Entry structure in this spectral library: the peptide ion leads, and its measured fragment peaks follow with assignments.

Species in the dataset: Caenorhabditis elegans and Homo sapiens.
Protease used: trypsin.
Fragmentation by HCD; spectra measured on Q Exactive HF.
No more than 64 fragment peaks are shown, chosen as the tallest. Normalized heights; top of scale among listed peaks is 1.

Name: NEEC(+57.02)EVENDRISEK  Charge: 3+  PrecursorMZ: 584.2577
129.066; I=0.231 | 129.102; I=0.416 y1-H2O | 130.050; I=0.092 | 130.087; I=0.389 y1-NH3 | 133.043; I=0.419 immonium C(cam) | 147.113; I=0.584 y1 |
155.118; I=0.096 | 157.061; I=0.172 | 171.077; I=0.281 | 181.061; I=0.289 | 183.113; I=0.090 int. IS-H2O | 185.055; I=0.198 |
199.071; I=0.765 | 201.123; I=0.170 int. IS | 216.098; I=1.000 a2 | 226.083; I=0.437 b2-H2O | 227.067; I=0.121 b2-NH3 | 244.095; I=0.627 b2 |
244.166; I=0.213 | 258.145; I=0.209 y2-H2O | 262.086; I=0.340 int. EC(+57.02)-CO | 268.093; I=0.092 | 272.071; I=0.396 int. EC(+57.02)-H2O | 276.154; I=0.106 y2 |
290.081; I=0.710 int. EC(+57.02) | 296.089; I=0.112 | 310.103; I=0.088 | 314.097; I=0.087 | 328.113; I=0.117 | 338.099; I=0.166 |
339.082; I=0.371 | 346.185; I=0.130 | 356.107; I=0.123 b3-NH3 | 363.187; I=0.225 y3 | 366.092; I=0.095 | 373.134; I=0.181 b3 |
389.149; I=0.114 int. C(+57.02)EV | 401.111; I=0.373 int. EEC(+57.02)-H2O | 419.123; I=0.090 int. EEC(+57.02) | 429.111; I=0.101 | 431.223; I=0.113 y7²⁺ | 461.214; I=0.090 |
486.739; I=0.193 y8-H2O²⁺ | 495.750; I=0.400 y8²⁺ | 545.280; I=0.480 y9²⁺ | 600.797; I=0.341 y10-H2O²⁺ | 609.803; I=0.451 y10²⁺ | 626.308; I=0.085 |
632.371; I=0.217 y5 | 680.812; I=0.111 y11-H2O²⁺ | 689.818; I=0.578 y11²⁺ | 733.338; I=0.094 | 745.328; I=0.232 y12-H2O²⁺ | 747.401; I=0.145 y6 |
754.335; I=0.239 y12²⁺ | 823.847; I=0.262 | 844.403; I=0.131 y7-NH3 | 861.439; I=0.407 y7 | 862.428; I=0.121 | 972.476; I=0.108 y8-H2O |
990.485; I=0.703 y8 | 1012.609; I=0.087 | 1089.556; I=0.407 y9 | 1218.592; I=0.235 y10
Probability: 99%

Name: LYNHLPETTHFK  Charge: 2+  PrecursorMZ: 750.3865
110.072; I=1.000 immonium H | 120.081; I=0.157 immonium F | 129.102; I=0.371 y1-H2O | 130.087; I=0.171 y1-NH3 | 136.063; I=0.072 | 136.076; I=0.603 immonium Y |
147.113; I=0.359 y1 | 155.082; I=0.086 | 175.120; I=0.275 | 178.134; I=0.123 | 185.091; I=0.077 | 201.124; I=0.081 |
206.129; I=0.074 | 215.140; I=0.080 | 217.082; I=0.112 | 223.156; I=0.139 int. HL-CO | 224.116; I=0.089 int. NH-CO | 225.123; I=0.071 |
226.119; I=0.091 | 227.104; I=0.077 int. PE | 230.114; I=0.076 | 235.083; I=0.123 | 249.160; I=0.244 a2 | 251.150; I=0.161 int. HL |
252.110; I=0.335 int. NH | 261.157; I=0.075 | 263.071; I=0.072 | 277.156; I=0.136 b2 | 278.113; I=0.108 int. YN | 285.134; I=0.107 int. HF |
294.181; I=0.252 y2 | 365.192; I=0.170 int. NHL | 378.165; I=0.078 | 391.198; I=0.073 b3 | 394.126; I=0.114 | 415.175; I=0.092 int. YNH |
431.243; I=0.229 y3 | 483.236; I=0.093 | 500.261; I=0.445 a4 | 503.260; I=0.084 | 511.233; I=0.079 b4-NH3 | 528.259; I=0.359 b4 |
532.289; I=0.073 y4 | 538.265; I=0.137 | 566.260; I=0.146 int. PETTH | 589.803; I=0.076 | 596.321; I=0.123 | 613.353; I=0.191 |
632.297; I=0.077 | 633.327; I=0.132 | 641.342; I=0.327 b5 | 642.337; I=0.086 | 703.343; I=0.137 | 704.342; I=0.147 |
713.329; I=0.158 int. PETTHF | 733.342; I=0.090 | 816.418; I=0.166 | 859.432; I=0.885 y7 | 887.456; I=0.107 | 888.458; I=0.157 |
958.495; I=0.097 | 959.492; I=0.142 | 972.516; I=0.197 y8 | 1051.516; I=0.077 b9-H2O
Probability: 99%

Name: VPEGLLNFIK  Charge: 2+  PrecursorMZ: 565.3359
84.045; I=0.050 immonium E-H2O | 84.081; I=0.181 immonium K-NH3 | 86.097; I=1.000 immonium L/I | 98.061; I=0.050 | 101.072; I=0.059 | 102.056; I=0.063 immonium E |
110.072; I=0.122 | 120.081; I=0.644 immonium F | 129.103; I=0.277 y1-H2O | 130.087; I=0.332 y1-NH3 | 136.076; I=0.076 | 143.118; I=0.095 int. GL-CO |
147.113; I=0.538 y1 | 157.134; I=0.147 | 169.134; I=0.274 a2 | 171.113; I=0.044 int. GL | 175.119; I=0.078 | 197.129; I=0.227 b2 |
199.108; I=0.668 int. PE-CO | 199.181; I=0.059 int. LL-CO | 201.123; I=0.065 | 219.080; I=0.044 | 227.103; I=0.484 int. PE | 227.176; I=0.055 int. LL |
228.133; I=0.055 int. LN | 233.165; I=0.041 int. FI-CO | 260.197; I=0.135 y2 | 261.159; I=0.041 int. FI | 262.119; I=0.070 int. NF | 284.124; I=0.190 int. PEG |
294.181; I=0.055 | 302.721; I=0.096 | 369.215; I=0.101 | 375.202; I=0.136 int. LNF | 395.227; I=0.046 | 397.208; I=0.126 int. PEGL |
407.266; I=0.129 y3 | 443.271; I=0.042 | 488.292; I=0.040 | 504.280; I=0.062 y4-NH3 | 506.798; I=0.045 y9-H2O²⁺ | 510.294; I=0.058 int. PEGLL |
515.801; I=0.813 y9²⁺ | 521.228; I=0.055 | 521.306; I=0.208 y4 | 528.283; I=0.043 | 544.245; I=0.041 | 545.313; I=0.052 |
607.308; I=0.097 | 624.340; I=0.112 int. PEGLLN | 634.392; I=0.217 y5 | 656.337; I=0.053 | 660.503; I=0.076 | 674.356; I=0.077 |
723.407; I=0.060 b7 | 743.411; I=0.081 | 747.469; I=0.048 y6 | 770.403; I=0.041 | 771.401; I=0.132 | 804.498; I=0.709 y7 |
817.804; I=0.041 | 915.539; I=0.065 y8-H2O | 933.539; I=0.581 y8 | 1030.598; I=0.106 y9
Probability: 99%

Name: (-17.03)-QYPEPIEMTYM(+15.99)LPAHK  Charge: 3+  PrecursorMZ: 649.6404
136.076; I=1.000 immonium Y | 147.113; I=0.259 y1 | 157.134; I=0.104 | 169.097; I=0.074 | 169.134; I=0.099 | 175.119; I=0.206 |
183.113; I=0.072 | 183.149; I=0.701 | 185.129; I=0.070 | 185.165; I=0.226 | 187.144; I=0.077 | 197.129; I=0.087 |
199.108; I=0.565 | 199.181; I=0.249 | 201.124; I=0.175 | 205.098; I=0.076 | 211.144; I=0.367 | 213.161; I=0.084 |
215.140; I=0.095 | 227.103; I=0.587 | 227.176; I=0.086 | 229.118; I=0.135 | 243.108; I=0.069 | 243.135; I=0.101 |
244.166; I=0.071 | 247.108; I=0.376 a2 | 266.161; I=0.096 y2-H2O | 283.143; I=0.085 | 284.172; I=0.207 y2 | 306.156; I=0.083 int. PAH |
324.160; I=0.104 | 340.188; I=0.380 int. EPI | 359.240; I=0.070 | 368.161; I=0.122 | 372.154; I=0.144 b3 | 452.261; I=0.629 y4 |
454.232; I=0.065 | 471.227; I=0.092 int. PIEM | 472.218; I=0.066 | 488.280; I=0.088 | 554.265; I=0.081 y9²⁺ | 565.346; I=0.233 y5 |
566.274; I=0.115 | 572.319; I=0.209 | 651.352; I=0.136 | 671.375; I=0.351 | 691.860; I=0.075 y12-CH4SO²⁺ | 697.320; I=0.110 int. PEPIEM |
712.382; I=0.152 y6 | 723.858; I=0.096 y12²⁺ | 780.360; I=0.102 | 784.456; I=0.073 | 798.396; I=0.077 | 811.445; I=0.100 y7-CH4SO |
875.450; I=0.130 y7 | 912.491; I=0.094 y8-CH4SO | 931.521; I=0.066 | 972.505; I=0.069 | 976.495; I=0.131 y8 | 1043.544; I=0.067 |
1103.542; I=0.076 | 1107.536; I=0.097 y9 | 1172.571; I=0.085 y10-CH4SO | 1236.578; I=0.156 y10
Probability: 99%

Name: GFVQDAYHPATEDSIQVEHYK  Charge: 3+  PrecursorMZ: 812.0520
169.097; I=0.089 int. PA | 173.128; I=0.061 int. SI-CO | 175.119; I=0.104 | 177.103; I=1.000 a2 | 201.123; I=0.072 int. SI | 205.097; I=0.725 b2 |
211.108; I=0.062 | 215.139; I=0.124 | 219.149; I=0.074 | 228.134; I=0.175 int. VQ | 235.118; I=0.081 int. HP | 243.134; I=0.102 |
244.093; I=0.127 int. QD | 259.144; I=0.089 | 273.134; I=0.088 int. YH-CO | 301.129; I=0.181 int. YH | 302.722; I=0.059 | 304.165; I=0.163 b3 |
310.177; I=0.169 y2 | 315.131; I=0.142 int. QDA | 343.163; I=0.066 int. VQD | 350.135; I=0.063 int. DAY | 366.179; I=0.076 int. VEH | 372.168; I=0.120 int. AYH |
430.171; I=0.061 int. EHY | 447.233; I=0.254 y3 | 459.199; I=0.104 | 487.190; I=0.140 int. DAYH | 489.275; I=0.065 | 544.273; I=0.089 |
570.230; I=0.117 | 576.281; I=0.177 y4 | 577.277; I=0.069 | 587.258; I=0.065 | 598.228; I=0.089 | 615.250; I=0.115 |
659.302; I=0.094 | 659.884; I=0.070 | 675.340; I=0.133 y5 | 714.327; I=0.139 | 758.865; I=0.099 y13²⁺ | 759.366; I=0.108 y13²⁺ iso1 |
772.375; I=0.078 | 803.403; I=0.163 y6 | 818.391; I=0.085 y14-H2O²⁺ | 827.389; I=0.079 y14²⁺ | 827.896; I=0.115 y14²⁺ iso1 | 845.467; I=0.070 |
919.412; I=0.069 | 944.448; I=0.089 y16²⁺ | 993.441; I=0.065 y17-NH3²⁺ | 1001.967; I=0.065 y17²⁺ | 1002.460; I=0.185 | 1003.525; I=0.139 y8 |
1057.487; I=0.176 y18-NH3²⁺ | 1066.494; I=0.115 | 1116.016; I=0.096 | 1118.539; I=0.091 y9 | 1207.560; I=0.081 | 1348.638; I=0.086 y11 |
1419.663; I=0.067 y12 | 1498.723; I=0.068 y13-H2O | 1516.728; I=0.475 y13 | 1517.727; I=0.552 y13 iso1
Probability: 99%